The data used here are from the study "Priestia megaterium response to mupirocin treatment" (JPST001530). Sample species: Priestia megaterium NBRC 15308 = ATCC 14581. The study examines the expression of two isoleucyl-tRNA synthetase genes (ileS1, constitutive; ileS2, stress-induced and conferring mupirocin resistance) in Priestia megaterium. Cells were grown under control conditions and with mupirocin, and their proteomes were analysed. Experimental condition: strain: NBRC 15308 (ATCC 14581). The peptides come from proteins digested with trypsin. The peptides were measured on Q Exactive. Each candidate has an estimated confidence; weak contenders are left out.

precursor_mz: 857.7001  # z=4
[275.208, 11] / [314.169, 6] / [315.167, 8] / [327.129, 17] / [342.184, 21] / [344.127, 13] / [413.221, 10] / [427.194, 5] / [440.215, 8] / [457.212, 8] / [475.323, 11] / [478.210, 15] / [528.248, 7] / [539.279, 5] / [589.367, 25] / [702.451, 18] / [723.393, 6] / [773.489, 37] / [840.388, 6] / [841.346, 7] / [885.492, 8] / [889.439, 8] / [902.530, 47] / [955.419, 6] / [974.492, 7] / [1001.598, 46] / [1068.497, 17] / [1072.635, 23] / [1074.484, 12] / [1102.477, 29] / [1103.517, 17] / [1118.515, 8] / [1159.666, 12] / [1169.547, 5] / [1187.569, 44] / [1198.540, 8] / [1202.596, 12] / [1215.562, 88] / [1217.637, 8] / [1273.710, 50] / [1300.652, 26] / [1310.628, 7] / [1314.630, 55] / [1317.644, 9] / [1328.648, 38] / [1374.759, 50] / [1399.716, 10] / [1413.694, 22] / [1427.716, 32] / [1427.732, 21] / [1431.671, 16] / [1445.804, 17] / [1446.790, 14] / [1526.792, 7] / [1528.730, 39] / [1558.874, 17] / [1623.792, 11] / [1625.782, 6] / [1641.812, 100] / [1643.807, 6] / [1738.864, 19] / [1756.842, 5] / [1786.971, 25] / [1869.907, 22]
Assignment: LPNDVEERDFIVVDPMLATGGSAVEAINSLKK (confidence 99%)
Elemental formula: C150H247N39O50S | Precursor error: +0.2 ppm | Explained intensity: 72% | Bonds covered: 22 of 31 | Protein: Uracil phosphoribosyltransferase (upp, A0A0B6ATA7) | Position in protein: 118-149 | Residues the ladder does not order: L1-D4, E6-D9, S29-L30
Annotation: y2 = 275.21, y4 = 475.32, y5 = 589.37, y6 = 702.45, y7 = 773.49, y8 = 902.53, y9 = 1001.60, y10 = 1072.64, y11 = 1159.67, y13 = 1273.71, y14 = 1374.76, y15 = 1445.80, y16 = 1558.87, y18 = 1786.97, b4 = 440.22, b5 = 539.28, b9 = 1068.50, b10 = 1215.56, b11 = 1328.65, b12 = 1427.72, b13 = 1526.79, b14 = 1641.81, b15 = 1738.86, b16 = 1869.91, b10-NH3 = 1198.54, b11-H2O = 1310.63, b14-H2O = 1623.79, a10 = 1187.57, a11 = 1300.65, a12 = 1399.72, internal VVD = 314.17, internal INS = 315.17, internal PND = 327.13, internal PML = 342.18, internal DPM = 344.13, internal PMLA = 413.22, internal DPML = 457.21